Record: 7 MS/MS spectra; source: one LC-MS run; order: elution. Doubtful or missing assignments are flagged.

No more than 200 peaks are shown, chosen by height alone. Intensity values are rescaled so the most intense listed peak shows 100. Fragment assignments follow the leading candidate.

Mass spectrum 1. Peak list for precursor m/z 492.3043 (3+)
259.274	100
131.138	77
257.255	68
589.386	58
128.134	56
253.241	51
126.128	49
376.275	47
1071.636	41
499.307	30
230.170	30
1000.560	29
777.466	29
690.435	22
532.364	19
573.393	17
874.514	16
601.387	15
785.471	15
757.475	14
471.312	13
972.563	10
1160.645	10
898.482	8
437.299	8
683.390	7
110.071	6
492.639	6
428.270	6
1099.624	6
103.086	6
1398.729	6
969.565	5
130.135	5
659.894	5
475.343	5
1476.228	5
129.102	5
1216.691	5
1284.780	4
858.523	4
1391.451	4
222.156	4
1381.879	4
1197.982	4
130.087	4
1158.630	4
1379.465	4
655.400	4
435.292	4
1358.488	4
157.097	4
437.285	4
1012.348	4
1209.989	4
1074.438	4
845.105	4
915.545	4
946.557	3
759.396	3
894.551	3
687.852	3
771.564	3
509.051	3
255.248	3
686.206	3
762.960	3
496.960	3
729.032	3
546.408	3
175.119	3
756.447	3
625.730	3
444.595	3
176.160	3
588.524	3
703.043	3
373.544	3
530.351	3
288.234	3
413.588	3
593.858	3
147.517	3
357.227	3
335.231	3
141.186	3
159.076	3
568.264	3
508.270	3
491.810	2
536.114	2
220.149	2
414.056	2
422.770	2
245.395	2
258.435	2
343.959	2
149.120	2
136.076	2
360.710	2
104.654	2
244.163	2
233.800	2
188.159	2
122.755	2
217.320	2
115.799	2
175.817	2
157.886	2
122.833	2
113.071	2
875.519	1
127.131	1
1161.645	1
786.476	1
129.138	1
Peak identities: no ion series assigned
Best match: no reliable match

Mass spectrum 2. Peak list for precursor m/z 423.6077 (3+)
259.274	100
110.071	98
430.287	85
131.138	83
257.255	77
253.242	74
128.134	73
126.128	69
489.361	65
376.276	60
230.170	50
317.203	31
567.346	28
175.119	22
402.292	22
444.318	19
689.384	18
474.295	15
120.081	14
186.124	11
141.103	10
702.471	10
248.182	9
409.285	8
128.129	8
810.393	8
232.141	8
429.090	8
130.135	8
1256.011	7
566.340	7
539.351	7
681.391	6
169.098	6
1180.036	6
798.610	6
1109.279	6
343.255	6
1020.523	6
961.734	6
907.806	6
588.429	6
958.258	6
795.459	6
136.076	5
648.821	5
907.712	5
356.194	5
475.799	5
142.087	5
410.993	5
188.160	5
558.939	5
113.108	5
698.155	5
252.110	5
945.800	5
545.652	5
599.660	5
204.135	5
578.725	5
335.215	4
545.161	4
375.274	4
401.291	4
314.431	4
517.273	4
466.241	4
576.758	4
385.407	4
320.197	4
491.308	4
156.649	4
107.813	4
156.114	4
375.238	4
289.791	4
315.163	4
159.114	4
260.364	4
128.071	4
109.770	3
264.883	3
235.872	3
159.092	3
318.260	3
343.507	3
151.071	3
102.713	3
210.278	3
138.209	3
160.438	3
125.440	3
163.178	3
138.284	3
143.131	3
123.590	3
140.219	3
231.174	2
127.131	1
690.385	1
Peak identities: H immonium at 110.071 | reporter ion at 126.128 | reporter ion at 127.131 | reporter ion at 128.129 | reporter ion at 128.134 | reporter ion at 130.135 | reporter ion at 131.138 | cleaved tag at 230.170 | cleaved tag iso1 at 231.174 | b1 at 317.203 | y1 at 376.276 | a2 at 402.292 | b2 at 430.287 | y2 at 489.361 | a3 at 539.351 | b3 at 567.346 | y3 at 588.429 | b4 at 681.391 | y4 at 702.471
Best match: (tmt)-SIHNVIK(tmt) (high)
Backbone bonds with an ion: 6 of 6
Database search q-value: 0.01
Protein match: Uncharacterized protein (MGAL_10B026612, A0A8B6GEI5)
Protein positions: 257-263

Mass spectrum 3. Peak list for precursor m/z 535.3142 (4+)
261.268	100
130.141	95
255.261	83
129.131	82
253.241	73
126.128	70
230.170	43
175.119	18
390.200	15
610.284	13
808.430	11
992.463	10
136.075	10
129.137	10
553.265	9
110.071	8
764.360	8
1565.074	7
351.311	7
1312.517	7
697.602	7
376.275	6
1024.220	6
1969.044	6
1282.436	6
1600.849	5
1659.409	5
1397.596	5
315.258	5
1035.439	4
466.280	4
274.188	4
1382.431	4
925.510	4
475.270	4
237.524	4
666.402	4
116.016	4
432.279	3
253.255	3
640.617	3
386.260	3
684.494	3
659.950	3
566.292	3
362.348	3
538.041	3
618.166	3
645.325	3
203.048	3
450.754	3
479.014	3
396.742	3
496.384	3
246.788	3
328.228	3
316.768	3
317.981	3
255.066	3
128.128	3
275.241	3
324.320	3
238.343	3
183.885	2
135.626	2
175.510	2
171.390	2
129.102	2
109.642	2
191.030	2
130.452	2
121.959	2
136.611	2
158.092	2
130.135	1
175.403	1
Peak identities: reporter ion at 126.128 | reporter ion at 128.128 | reporter ion at 129.131 | reporter ion at 129.137 | reporter ion at 130.135 | reporter ion at 130.141 | Y immonium at 136.075 | y1-17 at 158.092 | y1 at 175.119 | cleaved tag at 230.170 | y2 at 274.188 | y5-18^2 at 386.260 | b1 at 390.200 | b2 at 553.265 | b3 at 610.284 | b5 at 764.360 | b7 at 992.463
Best match: (tmt)-C(cam)YGPGLDK(tmt)TK(tmt)GVR (high)
Backbone bonds with an ion: 7 of 12
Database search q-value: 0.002
Protein match: Calponin-homology (CH) domain-containing protein (MGAL_10B092334B, A0A8B6CEG0)
Protein positions: 1584-1596

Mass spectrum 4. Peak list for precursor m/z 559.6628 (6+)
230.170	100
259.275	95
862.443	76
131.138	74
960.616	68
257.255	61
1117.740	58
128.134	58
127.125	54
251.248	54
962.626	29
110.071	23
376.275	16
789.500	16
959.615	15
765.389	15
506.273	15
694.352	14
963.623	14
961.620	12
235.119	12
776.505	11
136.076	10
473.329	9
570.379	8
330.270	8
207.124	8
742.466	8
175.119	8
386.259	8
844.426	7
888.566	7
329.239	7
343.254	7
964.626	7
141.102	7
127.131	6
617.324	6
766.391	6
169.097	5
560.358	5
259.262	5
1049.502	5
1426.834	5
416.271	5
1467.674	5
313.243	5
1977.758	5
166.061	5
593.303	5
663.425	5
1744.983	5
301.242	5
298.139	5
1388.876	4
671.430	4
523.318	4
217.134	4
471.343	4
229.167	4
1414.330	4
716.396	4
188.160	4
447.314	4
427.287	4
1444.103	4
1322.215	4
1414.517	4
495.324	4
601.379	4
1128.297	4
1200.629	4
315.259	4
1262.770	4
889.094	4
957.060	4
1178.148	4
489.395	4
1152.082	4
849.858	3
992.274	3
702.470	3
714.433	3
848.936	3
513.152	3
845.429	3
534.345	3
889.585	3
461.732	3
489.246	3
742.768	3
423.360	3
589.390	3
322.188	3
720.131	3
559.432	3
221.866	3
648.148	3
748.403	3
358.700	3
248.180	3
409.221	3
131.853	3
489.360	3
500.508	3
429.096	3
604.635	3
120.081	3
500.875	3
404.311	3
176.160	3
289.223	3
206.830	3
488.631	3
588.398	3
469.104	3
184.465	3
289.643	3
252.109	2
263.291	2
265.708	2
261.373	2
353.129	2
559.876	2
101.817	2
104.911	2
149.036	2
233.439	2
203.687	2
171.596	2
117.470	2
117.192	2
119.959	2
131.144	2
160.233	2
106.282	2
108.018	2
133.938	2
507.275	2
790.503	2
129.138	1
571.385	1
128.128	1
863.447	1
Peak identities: H immonium at 110.071 | F immonium at 120.081 | reporter ion at 127.125 | reporter ion at 127.131 | reporter ion at 128.128 | reporter ion at 128.134 | reporter ion at 129.138 | reporter ion at 131.138 | reporter ion at 131.144 | y1 at 175.119 | cleaved tag at 230.170 | y3 at 409.221 | y4-17 at 489.246 | y4 at 506.273 | y4 iso1 at 507.275 | b5^2 at 523.318 | y5 at 593.303 | y6 at 694.352 | y7 at 765.389 | y7 iso1 at 766.391 | y8-18 at 844.426 | y8-18 iso1 at 845.429 | y8 at 862.443 | y8 iso1 at 863.447
Best match: (tmt)-K(tmt)LEESLSK(tmt)PAEPHK(tmt)PATSPFSR (high)
Backbone bonds with an ion: 8 of 21
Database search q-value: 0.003
Protein match: Glycogenin glucosyltransferase (MGAL_10B012400, A0A8B6HP07)
Protein positions: 219-240

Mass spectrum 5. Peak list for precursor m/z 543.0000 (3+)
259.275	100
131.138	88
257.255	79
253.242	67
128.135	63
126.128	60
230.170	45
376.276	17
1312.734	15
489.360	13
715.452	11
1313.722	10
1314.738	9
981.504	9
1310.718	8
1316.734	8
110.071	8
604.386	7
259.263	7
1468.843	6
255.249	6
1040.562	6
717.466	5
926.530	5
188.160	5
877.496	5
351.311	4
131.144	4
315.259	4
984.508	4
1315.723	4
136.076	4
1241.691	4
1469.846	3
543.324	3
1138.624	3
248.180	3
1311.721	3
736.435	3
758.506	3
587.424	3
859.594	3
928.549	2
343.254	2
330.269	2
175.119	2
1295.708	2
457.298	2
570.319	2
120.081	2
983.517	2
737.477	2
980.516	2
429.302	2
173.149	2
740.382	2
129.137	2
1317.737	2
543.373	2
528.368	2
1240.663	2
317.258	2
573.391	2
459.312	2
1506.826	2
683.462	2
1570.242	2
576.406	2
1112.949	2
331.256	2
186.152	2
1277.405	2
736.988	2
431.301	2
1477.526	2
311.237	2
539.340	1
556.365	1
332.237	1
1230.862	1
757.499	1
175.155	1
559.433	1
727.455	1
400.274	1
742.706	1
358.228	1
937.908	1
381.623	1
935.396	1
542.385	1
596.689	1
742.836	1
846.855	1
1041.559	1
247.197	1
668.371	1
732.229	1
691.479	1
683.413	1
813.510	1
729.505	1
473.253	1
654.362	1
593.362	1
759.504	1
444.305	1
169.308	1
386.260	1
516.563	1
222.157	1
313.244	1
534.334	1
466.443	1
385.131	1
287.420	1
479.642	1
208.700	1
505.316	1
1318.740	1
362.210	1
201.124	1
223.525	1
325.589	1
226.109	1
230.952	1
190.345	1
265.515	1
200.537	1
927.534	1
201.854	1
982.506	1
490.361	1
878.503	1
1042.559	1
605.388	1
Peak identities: reporter ion at 126.128 | reporter ion at 128.135 | reporter ion at 129.137 | reporter ion at 131.138 | reporter ion at 131.144 | Y immonium at 136.076 | cleaved tag at 230.170 | y1 at 376.276 | y2 at 489.360 | y2 iso1 at 490.361 | a1 at 559.433 | b1 at 587.424 | y3 at 604.386 | y3 iso1 at 605.388 | y4 at 717.466 | y5 at 877.496 | y5 iso1 at 878.503 | y6 at 1040.562 | y6 iso1 at 1041.559 | y6 iso2 at 1042.559 | b5 at 1138.624
Best match: (tmt)-K(tmt)YC(cam)IDLK(tmt) (high)
Backbone bonds with an ion: 6 of 6
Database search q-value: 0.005

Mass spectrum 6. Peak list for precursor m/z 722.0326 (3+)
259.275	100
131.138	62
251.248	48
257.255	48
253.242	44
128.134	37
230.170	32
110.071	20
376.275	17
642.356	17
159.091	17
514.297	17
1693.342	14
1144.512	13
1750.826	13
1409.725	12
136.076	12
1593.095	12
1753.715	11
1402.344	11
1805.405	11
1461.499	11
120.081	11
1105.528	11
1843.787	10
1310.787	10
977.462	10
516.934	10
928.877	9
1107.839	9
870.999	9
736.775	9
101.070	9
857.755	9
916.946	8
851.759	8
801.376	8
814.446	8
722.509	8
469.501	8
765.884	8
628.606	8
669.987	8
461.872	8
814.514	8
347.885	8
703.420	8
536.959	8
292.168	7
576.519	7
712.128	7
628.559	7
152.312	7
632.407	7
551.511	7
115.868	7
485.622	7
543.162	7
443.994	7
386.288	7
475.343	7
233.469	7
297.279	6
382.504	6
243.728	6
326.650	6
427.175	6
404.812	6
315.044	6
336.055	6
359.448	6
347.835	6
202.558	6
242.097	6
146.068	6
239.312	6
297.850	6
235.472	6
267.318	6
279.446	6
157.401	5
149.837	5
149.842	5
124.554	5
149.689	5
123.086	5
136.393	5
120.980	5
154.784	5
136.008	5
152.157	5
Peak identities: Q immonium at 101.070 | H immonium at 110.071 | F immonium at 120.081 | reporter ion at 128.134 | reporter ion at 131.138 | W immonium at 159.091 | cleaved tag at 230.170 | y1 at 376.275 | y2 at 475.343 | b2 at 514.297 | b3 at 642.356
Best match: (tmt)-FHQWMNQMENNVK(tmt) (low)

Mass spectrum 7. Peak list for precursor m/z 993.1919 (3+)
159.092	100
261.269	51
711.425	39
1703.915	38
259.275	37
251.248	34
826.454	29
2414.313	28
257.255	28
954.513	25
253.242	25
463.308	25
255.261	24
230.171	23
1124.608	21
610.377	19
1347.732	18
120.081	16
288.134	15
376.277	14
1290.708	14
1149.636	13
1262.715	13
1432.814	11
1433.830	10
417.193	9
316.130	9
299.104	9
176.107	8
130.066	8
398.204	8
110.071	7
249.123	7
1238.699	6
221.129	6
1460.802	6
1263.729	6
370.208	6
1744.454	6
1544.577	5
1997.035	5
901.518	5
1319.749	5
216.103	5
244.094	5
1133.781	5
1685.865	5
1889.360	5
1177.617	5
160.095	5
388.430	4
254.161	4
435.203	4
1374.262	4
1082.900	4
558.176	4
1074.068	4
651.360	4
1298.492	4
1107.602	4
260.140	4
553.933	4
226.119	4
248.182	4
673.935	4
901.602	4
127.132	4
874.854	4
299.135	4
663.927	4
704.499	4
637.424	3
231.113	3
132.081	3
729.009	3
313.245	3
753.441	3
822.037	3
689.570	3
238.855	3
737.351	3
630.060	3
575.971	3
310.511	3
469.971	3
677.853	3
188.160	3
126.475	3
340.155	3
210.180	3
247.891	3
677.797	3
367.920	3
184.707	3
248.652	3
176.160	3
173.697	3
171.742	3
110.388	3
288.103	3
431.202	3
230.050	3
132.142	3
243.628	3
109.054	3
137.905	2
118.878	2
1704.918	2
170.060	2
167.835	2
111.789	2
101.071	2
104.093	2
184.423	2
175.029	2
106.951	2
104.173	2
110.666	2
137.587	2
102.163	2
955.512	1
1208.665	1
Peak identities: no ion series assigned
Best match: not identified

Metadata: The sample under study is from Mytilus galloprovincialis. Sample conditions: run type: fraction series; material: gills; mixed conditions: control, solvent control (acetone) and TDCPP 10 µg/L at 7 and 28 days; extract: high pH reversed-phase peptide fraction; fraction: fraction 7. Protease used: trypsin. MS/MS acquired on LTQ Orbitrap Elite.